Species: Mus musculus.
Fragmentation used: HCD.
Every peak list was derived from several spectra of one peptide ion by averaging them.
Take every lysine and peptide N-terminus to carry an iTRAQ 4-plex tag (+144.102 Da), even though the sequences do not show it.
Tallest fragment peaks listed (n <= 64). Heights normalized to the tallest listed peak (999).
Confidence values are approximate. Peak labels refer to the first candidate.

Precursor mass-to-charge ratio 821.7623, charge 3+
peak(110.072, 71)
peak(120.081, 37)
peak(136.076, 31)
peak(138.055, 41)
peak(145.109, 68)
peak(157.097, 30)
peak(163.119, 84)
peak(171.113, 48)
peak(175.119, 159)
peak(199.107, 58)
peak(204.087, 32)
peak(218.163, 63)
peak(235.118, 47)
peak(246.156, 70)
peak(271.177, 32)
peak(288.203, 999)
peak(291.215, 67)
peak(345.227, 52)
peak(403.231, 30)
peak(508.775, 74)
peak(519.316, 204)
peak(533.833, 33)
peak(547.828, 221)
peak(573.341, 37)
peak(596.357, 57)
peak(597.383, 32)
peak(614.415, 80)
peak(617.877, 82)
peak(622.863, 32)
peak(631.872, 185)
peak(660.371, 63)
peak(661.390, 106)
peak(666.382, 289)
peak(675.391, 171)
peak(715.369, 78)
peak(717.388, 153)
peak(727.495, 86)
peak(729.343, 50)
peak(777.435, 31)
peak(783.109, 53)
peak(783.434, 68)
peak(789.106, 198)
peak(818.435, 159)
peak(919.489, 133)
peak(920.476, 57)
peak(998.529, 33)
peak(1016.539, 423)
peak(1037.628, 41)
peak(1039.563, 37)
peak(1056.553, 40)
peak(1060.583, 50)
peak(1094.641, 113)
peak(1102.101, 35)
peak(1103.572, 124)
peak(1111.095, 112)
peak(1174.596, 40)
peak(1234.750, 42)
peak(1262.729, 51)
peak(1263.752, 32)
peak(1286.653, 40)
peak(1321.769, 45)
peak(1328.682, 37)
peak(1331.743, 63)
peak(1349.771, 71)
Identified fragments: y1 +R 175.119, y2 +I 288.203, y3 +D 403.231, y5 +AV 573.341, y6 +S 660.371, y7 +G 717.388, y8 +T 818.435, y9 +T 919.489, y10 +P 1016.539, y10²⁺ 508.775, y11 +S 1103.572, y12 +A 1174.596, y14 +GP 1328.682, b1 +T 246.156, b2 +V 345.227, b4 +IR 614.415, b5 +L 727.495, y2-NH3 271.177, y10-H2O 998.529, y22-H3PO4²⁺ 1060.583, b4-NH3 597.383, b9-H3PO4 1037.628, b9-H3PO4²⁺ 519.316, b10-H3PO4 1094.641, b10-H3PO4²⁺ 547.828, b11-H3PO4²⁺ 596.357, b12-H3PO4 1262.729, b12-H3PO4²⁺ 631.872, b13-H3PO4 1349.771, b13-H3PO4²⁺ 675.391, b13-H2O²⁺ 715.369, b21-H3PO4²⁺ 1039.563, a1 218.163, prec-H3PO4³⁺ 789.106, int AV 171.113, int PT 199.107, whole tag 145.109, b12-H3PO4 13C 1263.752
Candidate: TVIRLPSGS[Phospho]GPASPTTGSAVDIR, 70% or TVIRLPS[Phospho]GSGPASPTTGSAVDIR, 30%
Localization is not certain.